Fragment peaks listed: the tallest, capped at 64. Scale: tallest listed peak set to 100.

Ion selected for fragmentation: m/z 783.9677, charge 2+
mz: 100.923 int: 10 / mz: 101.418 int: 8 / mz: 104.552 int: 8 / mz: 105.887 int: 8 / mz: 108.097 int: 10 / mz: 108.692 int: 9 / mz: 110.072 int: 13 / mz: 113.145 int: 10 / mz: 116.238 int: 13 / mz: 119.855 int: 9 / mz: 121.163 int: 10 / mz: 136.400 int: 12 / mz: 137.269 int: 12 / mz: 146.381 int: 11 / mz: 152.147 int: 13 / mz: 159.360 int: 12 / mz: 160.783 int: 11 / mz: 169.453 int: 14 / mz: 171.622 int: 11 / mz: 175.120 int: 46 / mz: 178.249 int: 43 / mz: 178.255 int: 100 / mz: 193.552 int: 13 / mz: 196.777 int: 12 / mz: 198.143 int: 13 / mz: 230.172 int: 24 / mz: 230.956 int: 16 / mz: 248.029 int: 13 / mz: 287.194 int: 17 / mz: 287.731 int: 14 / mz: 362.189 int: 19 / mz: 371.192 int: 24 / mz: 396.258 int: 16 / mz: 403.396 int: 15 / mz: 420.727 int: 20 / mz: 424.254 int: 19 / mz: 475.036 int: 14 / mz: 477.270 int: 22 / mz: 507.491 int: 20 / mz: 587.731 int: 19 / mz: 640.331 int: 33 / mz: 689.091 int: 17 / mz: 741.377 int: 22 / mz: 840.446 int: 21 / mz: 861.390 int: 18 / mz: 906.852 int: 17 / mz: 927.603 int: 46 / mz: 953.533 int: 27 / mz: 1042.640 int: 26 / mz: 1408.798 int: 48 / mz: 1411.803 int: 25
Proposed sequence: (tmt)-GHTDTVILNVLR (secure)
Monoisotopic mass: 1565.9092 Da; Source protein: Transcriptional regulator, PadR-like family (Dhaf_1119, B8FZV5); Location: 12-23; Protein's organism: Desulfitobacterium hafniense; Measured neutral mass: 1565.921 Da; Order not fixed by the main ion series: L8-L11
Ions assigned:
- 175.120: y1
- 927.603: y8
- 1042.640: y9
- 287.194: b1
- 424.254: b2
- 640.331: b4
- 741.377: b5
- 840.446: b6
- 420.727: b6^2+
- 953.533: b7
- 477.270: b7^2+
- 396.258: a2
- 110.072: immonium H
- 230.172: cleaved tag

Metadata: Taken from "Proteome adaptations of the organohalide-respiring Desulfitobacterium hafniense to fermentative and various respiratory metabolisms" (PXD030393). The sample derives from Desulfitobacterium hafniense DCB-2. Sample details: strain: DCB-2; material: cells; extract: OFF-Gel peptide fraction; fraction: 10. The enzyme used for digestion was trypsin. Instrument: Orbitrap Fusion Lumos, HCD.